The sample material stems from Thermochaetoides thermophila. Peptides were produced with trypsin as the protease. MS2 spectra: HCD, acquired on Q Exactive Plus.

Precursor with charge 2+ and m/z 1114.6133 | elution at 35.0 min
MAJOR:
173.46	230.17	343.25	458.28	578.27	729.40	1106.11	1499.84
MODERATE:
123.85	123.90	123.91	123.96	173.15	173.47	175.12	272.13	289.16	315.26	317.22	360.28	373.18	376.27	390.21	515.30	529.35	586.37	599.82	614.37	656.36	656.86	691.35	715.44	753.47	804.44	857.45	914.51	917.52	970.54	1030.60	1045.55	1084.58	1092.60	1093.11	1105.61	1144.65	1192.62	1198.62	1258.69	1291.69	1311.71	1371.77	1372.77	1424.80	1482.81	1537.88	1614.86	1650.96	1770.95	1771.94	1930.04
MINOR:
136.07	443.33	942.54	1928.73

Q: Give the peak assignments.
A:
* 175.12 = y1
* 289.16 = y2
* 390.21 = y3
* 578.27 = y5
* 691.35 = y6
* 804.44 = y7
* 917.52 = y8
* 1030.60 = y9
* 1144.65 = y10
* 1258.69 = y11
* 1371.77 = y12
* 1499.84 = y13
* 1614.86 = y14
* 1770.95 = y16
* 343.25 = b1
* 458.28 = b2
* 515.30 = b3
* 614.37 = b4
* 729.40 = b5
* 857.45 = b6
* 970.54 = b7
* 1084.58 = b8
* 1198.62 = b9
* 1311.71 = b10
* 1424.80 = b11
* 1537.88 = b12
* 1650.96 = b13
* 272.13 = y2-NH3
* 373.18 = y3-NH3
* 1482.81 = y13-NH3
* 315.26 = a1
* 586.37 = a4
* 942.54 = a7
* 1105.61 = p-H2O++
* 1106.11 = p-NH3++
* 230.17 = intact tag
* 1372.77 = y12 iso1
* 1771.94 = y16 iso1

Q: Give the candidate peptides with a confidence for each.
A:
1. [+229.1629]-LDGVDQLNNILLIGMTNR (confidence 99%)

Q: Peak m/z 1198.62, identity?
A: Identity of m/z 1198.62: b9 - the first 9 residues (LDGVDQLNN), charge 1+.

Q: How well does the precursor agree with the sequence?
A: We calculate m/z 1114.6171, so the error is -3.5 ppm.